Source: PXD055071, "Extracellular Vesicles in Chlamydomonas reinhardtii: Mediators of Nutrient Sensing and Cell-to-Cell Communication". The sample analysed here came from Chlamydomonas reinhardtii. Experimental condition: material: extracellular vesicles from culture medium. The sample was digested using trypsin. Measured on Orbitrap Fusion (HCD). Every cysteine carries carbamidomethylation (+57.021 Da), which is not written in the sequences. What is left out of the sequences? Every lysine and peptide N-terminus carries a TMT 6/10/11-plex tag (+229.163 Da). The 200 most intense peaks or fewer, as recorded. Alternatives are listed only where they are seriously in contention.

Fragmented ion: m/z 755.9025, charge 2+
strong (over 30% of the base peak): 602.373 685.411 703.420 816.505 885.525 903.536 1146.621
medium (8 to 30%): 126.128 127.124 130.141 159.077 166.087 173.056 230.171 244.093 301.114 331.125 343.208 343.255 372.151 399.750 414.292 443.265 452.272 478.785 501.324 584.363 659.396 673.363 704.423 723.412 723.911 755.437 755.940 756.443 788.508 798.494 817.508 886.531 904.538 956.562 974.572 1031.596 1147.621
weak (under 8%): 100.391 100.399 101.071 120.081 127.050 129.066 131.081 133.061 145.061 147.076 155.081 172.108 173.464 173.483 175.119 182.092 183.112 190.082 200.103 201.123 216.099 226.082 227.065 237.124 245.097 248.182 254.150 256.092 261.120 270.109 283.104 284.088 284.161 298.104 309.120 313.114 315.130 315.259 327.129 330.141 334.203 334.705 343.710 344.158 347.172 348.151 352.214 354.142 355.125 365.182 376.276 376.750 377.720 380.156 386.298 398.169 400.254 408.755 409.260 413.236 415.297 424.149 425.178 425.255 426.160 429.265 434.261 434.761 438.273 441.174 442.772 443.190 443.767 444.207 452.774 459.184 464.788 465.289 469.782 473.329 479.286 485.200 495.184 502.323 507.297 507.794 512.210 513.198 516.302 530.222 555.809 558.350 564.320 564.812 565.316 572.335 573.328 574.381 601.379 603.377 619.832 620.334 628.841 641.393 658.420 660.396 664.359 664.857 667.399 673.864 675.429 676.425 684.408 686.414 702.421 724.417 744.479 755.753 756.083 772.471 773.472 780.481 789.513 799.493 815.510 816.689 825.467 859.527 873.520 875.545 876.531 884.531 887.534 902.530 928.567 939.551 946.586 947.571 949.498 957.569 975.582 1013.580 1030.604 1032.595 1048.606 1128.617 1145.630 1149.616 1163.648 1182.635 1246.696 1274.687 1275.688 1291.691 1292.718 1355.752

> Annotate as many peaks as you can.
101.071: immonium Q
120.081: immonium F
126.128: reporter
127.124: reporter
129.066: internal AG
130.141: reporter
131.081: internal AS-CO
145.061: internal GD-CO
159.077: internal AS
166.087: y_1
172.108: internal QA-CO
173.056: internal GD
183.112: internal LS-H2O
200.103: internal QA
201.123: internal LS
216.099: internal SAG
230.171: intact tag
237.124: y_2
244.093: internal DQ
245.097: internal DQ 13C
301.114: internal GDQ
315.130: internal DQA
315.259: a_1
331.125: internal SAGD
343.255: b_1
347.172: y_3-H2O
365.182: y_3
372.151: internal AGDQ
386.298: a_2
414.292: b_2
415.297: b_2 13C
473.329: a_3
501.324: b_3
502.323: b_3 13C
574.381: a_4
584.363: b_4-H2O
602.373: b_4
603.377: b_4 13C
675.429: a_5
685.411: b_5-H2O
686.414: b_5-H2O 13C
703.420: b_5
704.423: b_5 13C
788.508: a_6
789.513: a_6 13C
798.494: b_6-H2O
799.493: b_6-H2O 13C
816.505: b_6
817.508: b_6 13C
875.545: a_7
885.525: b_7-H2O
886.531: b_7-H2O 13C
887.534: b_7-H2O 13C2
903.536: b_7
904.538: b_7 13C
956.562: b_8-H2O
957.569: b_8-H2O 13C
974.572: b_8
975.582: b_8 13C
1013.580: b_9-H2O
1031.596: b_9
1032.595: b_9 13C
1128.617: b_10-H2O
1146.621: b_10
1147.621: b_10 13C
1274.687: b_11
1275.688: b_11 13C

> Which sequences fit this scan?
1) LASTTLSAGDQAF (firm)